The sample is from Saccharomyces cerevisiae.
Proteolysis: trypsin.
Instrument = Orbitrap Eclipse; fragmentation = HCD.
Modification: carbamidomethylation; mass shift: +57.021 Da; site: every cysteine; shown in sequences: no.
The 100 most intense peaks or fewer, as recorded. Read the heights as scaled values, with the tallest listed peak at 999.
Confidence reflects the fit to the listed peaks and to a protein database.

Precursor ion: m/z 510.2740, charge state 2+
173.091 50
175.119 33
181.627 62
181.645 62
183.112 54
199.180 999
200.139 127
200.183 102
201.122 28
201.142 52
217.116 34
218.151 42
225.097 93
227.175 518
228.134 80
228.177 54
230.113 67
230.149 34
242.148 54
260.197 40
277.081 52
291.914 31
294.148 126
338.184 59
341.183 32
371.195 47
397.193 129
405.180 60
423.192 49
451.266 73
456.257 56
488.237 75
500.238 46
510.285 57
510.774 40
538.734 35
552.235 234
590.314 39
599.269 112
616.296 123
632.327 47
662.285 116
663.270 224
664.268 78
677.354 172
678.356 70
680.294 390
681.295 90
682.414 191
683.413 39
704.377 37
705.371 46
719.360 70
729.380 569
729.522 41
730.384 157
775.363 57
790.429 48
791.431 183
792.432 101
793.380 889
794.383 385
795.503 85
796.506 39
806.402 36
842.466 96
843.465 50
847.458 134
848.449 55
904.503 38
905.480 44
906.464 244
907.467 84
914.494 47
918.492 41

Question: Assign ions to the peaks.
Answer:
| m/z | ion |
|---|---|
| 199.180 | a(2)+ |
| 200.183 | a(2)+ iso1 |
| 227.175 | b(2)+ |
| 228.177 | b(2)+ iso1 |
| 230.149 | y(2)-CH4SO+ |
| 294.148 | y(2)+ |
| 371.195 | internal-IQE |
| 397.193 | y(6)++ |
| 405.180 | y(3)-H2O+ |
| 423.192 | y(3)+ |
| 488.237 | y(4)-CH4SO+ |
| 500.238 | internal-IQEE |
| 552.235 | y(4)+ |
| 616.296 | y(5)-CH4SO+ |
| 662.285 | y(5)-H2O+ |
| 663.270 | y(5)-NH3+ |
| 664.268 | y(5)-NH3+ iso1 |
| 680.294 | y(5)+ |
| 681.295 | y(5)+ iso1 |
| 729.380 | y(6)-CH4SO+ |
| 730.384 | y(6)-CH4SO+ iso1 |
| 775.363 | y(6)-H2O+ |
| 793.380 | y(6)+ |
| 794.383 | y(6)+ iso1 |
| 842.466 | y(7)-CH4SO+ |
| 843.465 | y(7)-CH4SO+ iso1 |
| 906.464 | y(7)+ |
| 907.467 | y(7)+ iso1 |

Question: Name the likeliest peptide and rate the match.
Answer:
#1 LLIQEEM(+15.99)K | near certain

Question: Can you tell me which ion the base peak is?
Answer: The ion observed at m/z 199.180 is a(2)+. It represents the first 2 residues (LL), charge 1+, minus CO.